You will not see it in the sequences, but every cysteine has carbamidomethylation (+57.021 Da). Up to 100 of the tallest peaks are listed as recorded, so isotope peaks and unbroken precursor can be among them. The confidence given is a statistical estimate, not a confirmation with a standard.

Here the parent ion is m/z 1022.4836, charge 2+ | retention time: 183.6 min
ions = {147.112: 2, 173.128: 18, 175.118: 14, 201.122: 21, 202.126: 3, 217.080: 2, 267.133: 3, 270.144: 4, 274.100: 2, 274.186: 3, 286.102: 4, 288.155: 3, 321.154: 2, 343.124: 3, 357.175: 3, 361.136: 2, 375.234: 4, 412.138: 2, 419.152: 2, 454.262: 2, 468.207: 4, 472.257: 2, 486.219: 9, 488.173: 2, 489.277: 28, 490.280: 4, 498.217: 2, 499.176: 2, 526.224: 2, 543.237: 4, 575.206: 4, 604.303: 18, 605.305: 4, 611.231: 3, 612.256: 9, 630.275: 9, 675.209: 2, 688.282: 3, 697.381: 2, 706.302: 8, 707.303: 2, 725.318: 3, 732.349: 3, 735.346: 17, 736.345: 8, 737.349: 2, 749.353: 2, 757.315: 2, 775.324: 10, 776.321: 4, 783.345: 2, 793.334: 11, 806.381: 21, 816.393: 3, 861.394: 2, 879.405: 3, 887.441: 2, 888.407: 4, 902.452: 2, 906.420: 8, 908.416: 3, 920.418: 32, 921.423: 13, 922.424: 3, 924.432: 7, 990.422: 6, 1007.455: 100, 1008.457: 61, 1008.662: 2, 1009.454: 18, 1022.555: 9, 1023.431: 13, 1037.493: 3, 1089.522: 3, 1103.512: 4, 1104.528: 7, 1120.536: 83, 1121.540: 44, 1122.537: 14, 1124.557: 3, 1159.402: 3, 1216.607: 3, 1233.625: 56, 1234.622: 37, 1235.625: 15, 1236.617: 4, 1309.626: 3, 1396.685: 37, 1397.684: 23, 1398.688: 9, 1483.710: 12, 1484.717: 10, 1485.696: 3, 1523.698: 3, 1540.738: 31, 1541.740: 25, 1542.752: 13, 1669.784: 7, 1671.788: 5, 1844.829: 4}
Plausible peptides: {"SLSSEGSYLLSNAMDNTVR": 0.99}
Elemental formula: C84H138N24O33S | Calculated monoisotopic mass: 2042.9579 Da | Precursor error: -2.6 ppm | Explained intensity: 84% | Backbone bonds with an ion: 17 of 18 | Protein match: U5 small nuclear ribonucleoprotein 40 kDa protein (SNRNP40, Q96DI7) | Species: Homo sapiens
Peak assignments: y1 175.118 | y2 274.186 | y3 375.234 | y4 489.277 | y5 604.303 | y6 735.346 | y7 806.381 | y8 920.418 | y9 1007.455 | y10 1120.536 | y11 1233.625 | y12 1396.685 | y13 1483.710 | y14 1540.738 | y15 1669.784 | b2 201.122 | b3 288.155 | b9 924.432 | b13 1309.626 | y9-NH3 990.422 | y10-NH3 1103.512 | y11-NH3 1216.607 | y14-NH3 1523.698 | b3-H2O 270.144 | b4-H2O 357.175 | b5-H2O 486.219 | b6-H2O 543.237 | b7-H2O 630.275 | b8-H2O 793.334 | b9-H2O 906.420 | a2 173.128 | int SE 217.080 | int SEG 274.100 | int SSEG 361.136 | b2 M+1 202.126 | y4 M+1 490.280 | y5 M+1 605.305 | y6 M+1 736.345 | y6 M+2 737.349 | y8 M+1 921.423 | y8 M+2 922.424 | y9 M+1 1008.457 | y9 M+2 1009.454 | y10 M+1 1121.540 | y10 M+2 1122.537 | y11 M+1 1234.622 | y11 M+2 1235.625 | y11 M+3 1236.617 | y12 M+1 1397.684 | y12 M+2 1398.688 | y13 M+1 1484.717 | y14 M+1 1541.740 | y14 M+2 1542.752

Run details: Sample organism: Homo sapiens. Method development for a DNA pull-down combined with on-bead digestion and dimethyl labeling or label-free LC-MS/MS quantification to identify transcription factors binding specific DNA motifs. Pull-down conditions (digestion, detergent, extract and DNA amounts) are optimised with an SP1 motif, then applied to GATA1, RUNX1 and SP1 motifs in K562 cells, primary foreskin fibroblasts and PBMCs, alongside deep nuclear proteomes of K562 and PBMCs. Sample conditions: strain: K562; treatment: none (nuclear proteome); extract: nuclear extract, FASP digest; method: label-free, UPS2 spike-in. Fragmentation mode: HCD.